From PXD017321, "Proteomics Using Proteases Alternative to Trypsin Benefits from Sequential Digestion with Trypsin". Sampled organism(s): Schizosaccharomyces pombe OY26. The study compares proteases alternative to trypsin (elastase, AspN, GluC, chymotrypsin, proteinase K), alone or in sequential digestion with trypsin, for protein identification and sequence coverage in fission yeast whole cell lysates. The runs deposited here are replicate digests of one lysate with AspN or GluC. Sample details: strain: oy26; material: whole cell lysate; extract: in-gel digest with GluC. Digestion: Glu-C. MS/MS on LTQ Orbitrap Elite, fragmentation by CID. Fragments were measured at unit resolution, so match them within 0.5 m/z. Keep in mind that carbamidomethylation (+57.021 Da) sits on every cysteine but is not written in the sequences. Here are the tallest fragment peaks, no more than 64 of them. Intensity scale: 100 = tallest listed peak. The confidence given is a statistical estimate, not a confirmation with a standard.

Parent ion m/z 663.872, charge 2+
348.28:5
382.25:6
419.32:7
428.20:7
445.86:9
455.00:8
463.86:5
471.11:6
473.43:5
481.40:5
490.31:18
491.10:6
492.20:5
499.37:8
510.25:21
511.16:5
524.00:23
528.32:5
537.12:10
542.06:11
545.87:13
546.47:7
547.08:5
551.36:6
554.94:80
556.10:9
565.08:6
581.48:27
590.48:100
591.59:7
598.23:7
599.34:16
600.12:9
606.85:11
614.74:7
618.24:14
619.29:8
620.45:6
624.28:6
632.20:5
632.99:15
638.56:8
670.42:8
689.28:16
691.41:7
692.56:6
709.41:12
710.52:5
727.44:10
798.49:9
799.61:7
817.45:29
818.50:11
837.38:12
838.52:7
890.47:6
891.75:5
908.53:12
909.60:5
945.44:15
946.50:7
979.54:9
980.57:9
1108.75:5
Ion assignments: 618.24: y6, 689.28: y7 +A, 817.45: y8 +K, 945.44: y9 +K, 382.25: b4, 510.25: b5 +K, 709.41: b7 +KA, 837.38: b8 +K, 908.53: b9 +A, 979.54: b10 +A, 554.94: b11(2+) +E, 590.48: b12(2+) +A, 691.41: b7-H2O, 890.47: b9-H2O, 490.31: b10(2+) or y5, 511.16: b5 iso1, 710.52: b7 iso1, 818.50: y8 iso1, 838.52: b8 iso1, 909.60: b9 iso1, 946.50: y9 iso1
Assignment: [Gln->pyro-Glu]-QAAKKKAKAAEAE (very high)
Mods: cyclisation to pyroglutamate on the N-terminus
Calculated mass: 1325.7303 Da
Bond coverage: 9 of 12
Source protein: Probable asparagine--tRNA ligase, cytoplasmic (nrs1, O94567)
Protein's organism: Schizosaccharomyces pombe
Observed mass: 1325.729 Da
Order taken from the database: Q1-K4